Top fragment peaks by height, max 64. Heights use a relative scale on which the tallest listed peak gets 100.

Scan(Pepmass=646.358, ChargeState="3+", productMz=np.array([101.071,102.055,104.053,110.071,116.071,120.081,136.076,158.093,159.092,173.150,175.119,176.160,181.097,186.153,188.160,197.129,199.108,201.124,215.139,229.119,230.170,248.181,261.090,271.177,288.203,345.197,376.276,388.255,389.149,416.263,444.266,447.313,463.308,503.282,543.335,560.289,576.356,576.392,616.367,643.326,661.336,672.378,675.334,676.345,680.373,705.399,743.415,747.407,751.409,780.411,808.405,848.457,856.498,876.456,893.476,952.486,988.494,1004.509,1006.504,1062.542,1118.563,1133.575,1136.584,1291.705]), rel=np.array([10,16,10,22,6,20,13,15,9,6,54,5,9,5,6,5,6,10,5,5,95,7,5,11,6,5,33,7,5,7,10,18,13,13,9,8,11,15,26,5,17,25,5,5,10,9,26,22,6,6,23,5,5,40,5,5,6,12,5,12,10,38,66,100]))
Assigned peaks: {"376.276": "y1 +K(tmt)", "447.313": "y2 +A", "576.356": "y3 +E", "705.399": "y4 +E", "560.289": "b3 +(tmt)-NSE", "661.336": "b4 +T", "808.405": "b5 +F", "1006.504": "b7 +PT", "643.326": "b4-H2O", "988.494": "b7-H2O", "780.411": "a5", "102.055": "imm E", "120.081": "imm F", "230.170": "intact tag"}
Suggested sequence: (tmt)-NSETFPTILEEAK(tmt) (99%)
Theoretical neutral mass: 1936.0559 Da; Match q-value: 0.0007; Measured neutral mass: 1936.052 Da; Order taken from the database: N1-E3, P6-T7

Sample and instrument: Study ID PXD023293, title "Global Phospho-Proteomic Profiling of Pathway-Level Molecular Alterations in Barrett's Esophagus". The material is from Homo sapiens. Conditions of this sample: material: esophageal biopsy; multiplexed: Barrett's esophagus, paired adjacent normal and non-Barrett's control biopsies. Proteolysis: trypsin. Recorded on Q Exactive HF-X. Charge deconvolution was applied to those fragments whose charge was readable.